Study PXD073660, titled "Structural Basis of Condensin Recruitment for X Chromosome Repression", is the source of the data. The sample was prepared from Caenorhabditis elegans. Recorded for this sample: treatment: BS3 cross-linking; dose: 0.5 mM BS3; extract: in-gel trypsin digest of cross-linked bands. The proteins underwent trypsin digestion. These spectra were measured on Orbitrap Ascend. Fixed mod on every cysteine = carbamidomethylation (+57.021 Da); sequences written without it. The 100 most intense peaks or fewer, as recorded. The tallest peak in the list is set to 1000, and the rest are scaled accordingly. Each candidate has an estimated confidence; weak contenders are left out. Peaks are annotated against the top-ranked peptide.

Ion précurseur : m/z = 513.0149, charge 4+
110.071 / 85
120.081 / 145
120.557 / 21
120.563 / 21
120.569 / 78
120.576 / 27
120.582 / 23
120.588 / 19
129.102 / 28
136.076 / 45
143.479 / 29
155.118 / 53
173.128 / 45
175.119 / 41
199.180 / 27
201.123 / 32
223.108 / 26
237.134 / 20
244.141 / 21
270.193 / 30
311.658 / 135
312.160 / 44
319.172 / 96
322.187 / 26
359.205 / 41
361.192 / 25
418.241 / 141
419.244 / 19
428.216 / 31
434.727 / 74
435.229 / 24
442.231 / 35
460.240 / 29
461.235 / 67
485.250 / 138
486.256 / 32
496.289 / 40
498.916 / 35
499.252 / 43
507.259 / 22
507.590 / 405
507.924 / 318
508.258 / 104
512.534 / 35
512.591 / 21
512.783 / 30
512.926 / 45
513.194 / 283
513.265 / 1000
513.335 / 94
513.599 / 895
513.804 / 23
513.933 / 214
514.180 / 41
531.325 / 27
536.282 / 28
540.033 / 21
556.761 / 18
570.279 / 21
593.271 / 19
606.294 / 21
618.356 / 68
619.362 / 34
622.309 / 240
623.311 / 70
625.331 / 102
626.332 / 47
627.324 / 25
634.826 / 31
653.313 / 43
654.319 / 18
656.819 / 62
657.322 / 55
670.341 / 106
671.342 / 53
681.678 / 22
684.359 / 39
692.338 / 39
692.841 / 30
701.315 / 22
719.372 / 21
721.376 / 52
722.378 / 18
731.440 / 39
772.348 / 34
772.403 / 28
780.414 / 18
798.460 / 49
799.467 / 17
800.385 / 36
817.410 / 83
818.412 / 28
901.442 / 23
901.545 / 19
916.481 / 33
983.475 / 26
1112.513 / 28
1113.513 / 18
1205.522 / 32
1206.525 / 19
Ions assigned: 120.081 is imm F, 418.241 is y4+, 625.331 is b5+, 319.172 is y3+, 618.356 is y6+, 626.332 is b5+ 13C, 175.119 is y1+, 496.289 is b4+, 731.440 is y7+, 619.362 is y6+ 13C, 1205.522 is b10+, 270.193 is b2+, 772.403 is b6+, 531.325 is y5+, 901.442 is b7+, 244.141 is y2-H2O+, 419.244 is y4+ 13C, 901.545 is y9+, 1206.525 is b10+ 13C
Top candidate: RIPEEFESCGLLSIVGSR - 99%
Chemical formula: C88H145N25O29S
Bond coverage: 13 of 17
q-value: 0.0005
Species: Caenorhabditis elegans
Observed mass: 2048.030 Da
Residues the ladder does not order: R1-I2, P3-E4, S8-C9, G16-S17